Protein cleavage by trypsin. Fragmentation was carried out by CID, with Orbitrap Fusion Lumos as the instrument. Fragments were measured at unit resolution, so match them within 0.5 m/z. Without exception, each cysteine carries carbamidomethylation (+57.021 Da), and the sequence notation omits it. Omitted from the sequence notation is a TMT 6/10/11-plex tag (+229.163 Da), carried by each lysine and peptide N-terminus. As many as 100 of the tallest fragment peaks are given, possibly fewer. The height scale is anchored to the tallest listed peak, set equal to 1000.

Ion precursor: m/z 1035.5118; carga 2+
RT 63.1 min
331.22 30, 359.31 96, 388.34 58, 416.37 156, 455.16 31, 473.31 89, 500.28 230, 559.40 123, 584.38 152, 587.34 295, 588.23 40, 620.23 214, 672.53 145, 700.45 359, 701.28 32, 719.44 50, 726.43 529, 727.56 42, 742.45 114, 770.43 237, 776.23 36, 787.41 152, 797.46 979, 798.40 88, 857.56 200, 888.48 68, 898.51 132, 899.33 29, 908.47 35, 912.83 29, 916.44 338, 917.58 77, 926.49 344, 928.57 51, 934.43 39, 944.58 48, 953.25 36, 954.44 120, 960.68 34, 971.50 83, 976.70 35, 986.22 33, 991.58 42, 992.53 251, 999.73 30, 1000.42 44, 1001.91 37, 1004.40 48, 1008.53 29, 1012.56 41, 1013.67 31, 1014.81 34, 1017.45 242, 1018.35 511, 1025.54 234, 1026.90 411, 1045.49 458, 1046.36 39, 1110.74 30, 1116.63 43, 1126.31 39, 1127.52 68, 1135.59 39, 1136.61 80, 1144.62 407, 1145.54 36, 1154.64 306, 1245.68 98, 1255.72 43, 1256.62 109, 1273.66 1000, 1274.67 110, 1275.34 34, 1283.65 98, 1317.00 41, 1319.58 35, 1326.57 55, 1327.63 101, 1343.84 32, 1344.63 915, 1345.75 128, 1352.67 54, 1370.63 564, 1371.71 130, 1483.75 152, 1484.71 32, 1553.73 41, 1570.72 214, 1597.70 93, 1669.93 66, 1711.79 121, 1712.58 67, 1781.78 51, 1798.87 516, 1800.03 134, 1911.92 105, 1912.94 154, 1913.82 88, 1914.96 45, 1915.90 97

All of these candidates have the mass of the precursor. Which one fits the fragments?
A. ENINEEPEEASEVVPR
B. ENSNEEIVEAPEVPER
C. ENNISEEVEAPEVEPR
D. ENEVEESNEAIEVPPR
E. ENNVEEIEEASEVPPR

Option: C; peptide: ENNISEEVEAPEVEPR. b and y ions that find a matching peak: 9 for A, 15 for B, 25 for C, 7 for D and 12 for E.

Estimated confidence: 99%
Fragment assignments: 500.28 is y4 | 726.43 is y6 | 797.46 is y7 | 926.49 is y8 | 1025.54 is y9 | 1154.64 is y10 | 1283.65 is y11 | 1370.63 is y12 | 1483.75 is y13 | 742.45 is y13(2+) | 1597.70 is y14 | 1711.79 is y15 | 359.31 is b1 | 473.31 is b2 | 587.34 is b3 | 700.45 is b4 | 787.41 is b5 | 916.44 is b6 | 1045.49 is b7 | 1144.62 is b8 | 1273.66 is b9 | 1344.63 is b10 | 1570.72 is b12 | 1669.93 is b13 | 1798.87 is b14 | 908.47 is y8-H2O | 1008.53 is y9-NH3 | 1136.61 is y10-H2O | 1352.67 is y12-H2O | 770.43 is b5-NH3 | 898.51 is b6-H2O | 1127.52 is b8-NH3 | 1255.72 is b9-H2O | 1256.62 is b9-NH3 | 1326.57 is b10-H2O | 1327.63 is b10-NH3 | 1553.73 is b12-NH3 | 1781.78 is b14-NH3 | 331.22 is a1 | 559.40 is a3 | 888.48 is a6 | 1017.45 is a7 | 1116.63 is a8 | 1245.68 is a9 | 1026.90 is precursor-H2O(2+) | 588.23 is b3+i | 701.28 is b4+i | 727.56 is y6+i | 798.40 is y7+i | 899.33 is b6-H2O+i | 917.58 is b6+i | 1046.36 is b7+i | 1145.54 is b8+i | 1274.67 is b9+i | 1345.75 is b10+i | 1371.71 is y12+i | 1484.71 is y13+i | 1800.03 is b14+i